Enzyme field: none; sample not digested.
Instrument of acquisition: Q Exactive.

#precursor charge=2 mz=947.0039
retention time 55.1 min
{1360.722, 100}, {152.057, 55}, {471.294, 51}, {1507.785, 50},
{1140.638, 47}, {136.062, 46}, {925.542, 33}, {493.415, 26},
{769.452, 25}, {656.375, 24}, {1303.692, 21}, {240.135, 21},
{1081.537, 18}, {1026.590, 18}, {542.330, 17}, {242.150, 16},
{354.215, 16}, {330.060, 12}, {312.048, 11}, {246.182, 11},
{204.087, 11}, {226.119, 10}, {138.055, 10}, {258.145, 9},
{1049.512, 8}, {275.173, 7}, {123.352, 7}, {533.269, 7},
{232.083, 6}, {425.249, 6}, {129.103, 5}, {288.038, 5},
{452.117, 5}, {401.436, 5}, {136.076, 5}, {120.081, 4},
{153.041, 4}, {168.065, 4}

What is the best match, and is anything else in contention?
1) GSLQFGYNTGVINAPQKV | 0.99

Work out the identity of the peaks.
246.182: y2; 471.294: y4; 542.330: y5; 656.375: y6; 769.452: y7; 925.542: y9; 1026.590: y10; 1140.638: y11; 1303.692: y12; 1360.722: y13; 1507.785: y14; 258.145: b3; 533.269: b5; 240.135: b3-H2O; 226.119: internal PQ; 242.150: internal LQ; 354.215: internal PQK; 425.249: internal APQK; 120.081: imm. F; 136.076: imm. Y

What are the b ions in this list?
b3 and b5.

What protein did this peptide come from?
Solute carrier family 2, facilitated glucose transporter member 1 (SLC2A1, P11166), residues 22 to 39.

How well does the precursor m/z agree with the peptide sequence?
We calculate m/z 946.9969, so the error is +7.4 ppm.